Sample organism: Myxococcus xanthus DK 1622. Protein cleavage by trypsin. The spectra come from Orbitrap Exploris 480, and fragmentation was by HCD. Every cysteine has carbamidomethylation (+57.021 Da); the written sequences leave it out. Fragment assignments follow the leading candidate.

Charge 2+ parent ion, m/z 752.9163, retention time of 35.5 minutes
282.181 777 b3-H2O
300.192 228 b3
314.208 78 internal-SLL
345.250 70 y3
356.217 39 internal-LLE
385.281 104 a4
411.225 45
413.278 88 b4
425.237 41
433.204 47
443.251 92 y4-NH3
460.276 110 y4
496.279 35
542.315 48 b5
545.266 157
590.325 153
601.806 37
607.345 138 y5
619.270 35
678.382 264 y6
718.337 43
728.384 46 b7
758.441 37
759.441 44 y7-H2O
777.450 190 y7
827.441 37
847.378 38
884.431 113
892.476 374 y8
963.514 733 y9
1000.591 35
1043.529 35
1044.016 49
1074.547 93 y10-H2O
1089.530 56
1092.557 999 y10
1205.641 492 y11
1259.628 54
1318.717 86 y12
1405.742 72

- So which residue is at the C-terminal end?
  K (lysine).

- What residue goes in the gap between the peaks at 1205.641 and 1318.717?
  The gap amounts to 113.076; the matching residue is leucine or isoleucine (L/I) at residue mass 113.084.

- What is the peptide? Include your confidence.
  {"VSLLEADVAFDVVK": "99%"}

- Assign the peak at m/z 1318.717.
  Ion y12 is the peak at m/z 1318.717: the last 12 residues (LLEADVAFDVVK), charge 1+.